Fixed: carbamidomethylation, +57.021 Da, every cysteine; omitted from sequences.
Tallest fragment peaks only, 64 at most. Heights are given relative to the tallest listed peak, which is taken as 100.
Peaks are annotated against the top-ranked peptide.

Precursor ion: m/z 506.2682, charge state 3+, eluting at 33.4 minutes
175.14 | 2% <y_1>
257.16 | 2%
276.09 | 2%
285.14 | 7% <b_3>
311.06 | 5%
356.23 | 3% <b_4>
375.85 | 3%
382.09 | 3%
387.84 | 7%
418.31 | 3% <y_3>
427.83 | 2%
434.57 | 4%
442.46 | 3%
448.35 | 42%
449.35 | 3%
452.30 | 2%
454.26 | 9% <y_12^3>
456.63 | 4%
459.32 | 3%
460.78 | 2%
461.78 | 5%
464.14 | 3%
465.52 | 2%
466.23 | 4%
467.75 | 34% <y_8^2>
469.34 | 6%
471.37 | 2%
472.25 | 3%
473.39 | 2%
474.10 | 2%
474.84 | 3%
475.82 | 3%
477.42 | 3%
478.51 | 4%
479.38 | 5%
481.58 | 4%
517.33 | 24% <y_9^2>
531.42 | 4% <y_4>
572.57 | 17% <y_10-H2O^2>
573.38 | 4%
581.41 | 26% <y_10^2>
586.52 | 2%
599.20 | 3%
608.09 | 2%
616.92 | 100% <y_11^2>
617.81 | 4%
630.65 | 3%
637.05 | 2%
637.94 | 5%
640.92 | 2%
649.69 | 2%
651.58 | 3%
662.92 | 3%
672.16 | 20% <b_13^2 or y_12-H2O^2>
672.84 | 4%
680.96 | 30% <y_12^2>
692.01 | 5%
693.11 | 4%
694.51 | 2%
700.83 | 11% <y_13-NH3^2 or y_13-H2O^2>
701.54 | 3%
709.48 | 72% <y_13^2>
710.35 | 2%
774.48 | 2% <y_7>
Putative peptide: VGQAQVCGSVLKDR (99%)
Elemental formula: C62H109N21O21S
Calculated monoisotopic mass: 1515.7828 Da
Intensity explained: 65%
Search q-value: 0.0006
Source protein: Syntaphilin (Snph, Q80U23)
Species: Mus musculus
Neutral mass: 1515.783 Da
Order taken from the database: G8-V10, K12-D13

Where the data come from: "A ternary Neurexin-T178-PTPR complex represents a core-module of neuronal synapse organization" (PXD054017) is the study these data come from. The study covers Mus musculus and Rattus norvegicus. Recorded for this sample: material: brain membrane fraction; treatment: affinity purification with anti-NXPH1; method: Orbitrap Elite, CID top10. The proteins were cleaved with trypsin. Fragmented using CID. Fragments were measured at unit resolution, so match them within 0.5 m/z.